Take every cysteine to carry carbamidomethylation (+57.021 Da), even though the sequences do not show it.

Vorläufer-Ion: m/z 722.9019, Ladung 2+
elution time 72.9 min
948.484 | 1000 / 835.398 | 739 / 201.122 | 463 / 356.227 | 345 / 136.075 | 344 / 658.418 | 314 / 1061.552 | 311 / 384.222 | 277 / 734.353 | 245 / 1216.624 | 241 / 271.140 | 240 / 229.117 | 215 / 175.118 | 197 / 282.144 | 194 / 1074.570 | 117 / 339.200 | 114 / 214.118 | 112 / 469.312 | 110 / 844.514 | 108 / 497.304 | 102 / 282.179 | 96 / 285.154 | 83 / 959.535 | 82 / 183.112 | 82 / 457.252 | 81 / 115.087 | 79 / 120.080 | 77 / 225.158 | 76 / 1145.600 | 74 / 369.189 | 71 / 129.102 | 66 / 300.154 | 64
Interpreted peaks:
| m/z | ion |
|---|---|
| 175.118 | y1 +R |
| 457.252 | y4 +APN |
| 734.353 | y7 +GGY |
| 835.398 | y8 +T |
| 948.484 | y9 +I |
| 214.118 | b3 +GGV |
| 271.140 | b4 +G |
| 384.222 | b5 +L |
| 497.304 | b6 +I |
| 369.189 | y3-NH3 |
| 356.227 | a5 |
| 469.312 | a6 |
| 136.075 | Imm-Y |
Proposed peptide: GGVGLIITGGYAPNR [near certain, 99%]
Modifications: none
Molecular formula: C64H105N19O19
Bond coverage: 8 of 14
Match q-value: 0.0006
Neutral mass: 1443.789 Da

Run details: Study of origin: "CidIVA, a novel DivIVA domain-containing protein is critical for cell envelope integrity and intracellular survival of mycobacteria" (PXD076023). Sample details: organism: Mycobacterium smegmatis; material: cell lysate immunoprecipitate; treatment: anti-FLAG pull-down; time: 12 h growth. Digestion of the proteins employed trypsin. The instrument was orbitrap, and the fragmentation method was HCD.